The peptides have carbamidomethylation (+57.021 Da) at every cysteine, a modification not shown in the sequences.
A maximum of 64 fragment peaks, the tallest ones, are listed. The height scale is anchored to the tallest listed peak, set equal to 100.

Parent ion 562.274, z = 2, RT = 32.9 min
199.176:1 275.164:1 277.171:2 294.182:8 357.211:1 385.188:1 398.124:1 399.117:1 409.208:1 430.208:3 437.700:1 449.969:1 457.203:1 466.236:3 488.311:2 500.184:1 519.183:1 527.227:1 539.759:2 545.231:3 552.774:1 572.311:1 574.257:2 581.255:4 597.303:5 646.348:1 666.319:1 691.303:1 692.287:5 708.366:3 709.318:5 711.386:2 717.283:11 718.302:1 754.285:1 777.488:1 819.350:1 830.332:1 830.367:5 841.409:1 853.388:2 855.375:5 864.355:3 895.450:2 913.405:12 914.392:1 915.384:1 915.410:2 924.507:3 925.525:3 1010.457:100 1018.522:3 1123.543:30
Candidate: IPGFQDGDFK
P(correct): 0.99
Molecular formula: C52H74N12O16; Theoretical neutral mass: 1122.5346 Da; Explained intensity: 69%; Backbone bonds with an ion: 6 of 9; Protein's organism: Caulobacter vibrioides; Residues the ladder does not order: G3-F4, D6-G7, F9-K10
Marked peaks: y2 at 294.18, y3 at 409.21, internal PGFQ at 430.21, y8++ at 457.20, internal PGFQD at 545.23, y5 at 581.26, y6-H2O at 691.30, y6-NH3 at 692.29, y6 at 709.32, b8 at 830.37, y8 at 913.41, y9 at 1010.46, parent at 1123.54

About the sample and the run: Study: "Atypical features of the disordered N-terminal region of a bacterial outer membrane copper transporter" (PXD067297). The biological source of the sample is Caulobacter vibrioides NA1000. Experimental condition: strain: NA1000; medium: PYE. The sample was digested using trypsin. MS/MS acquired on timsTOF Pro.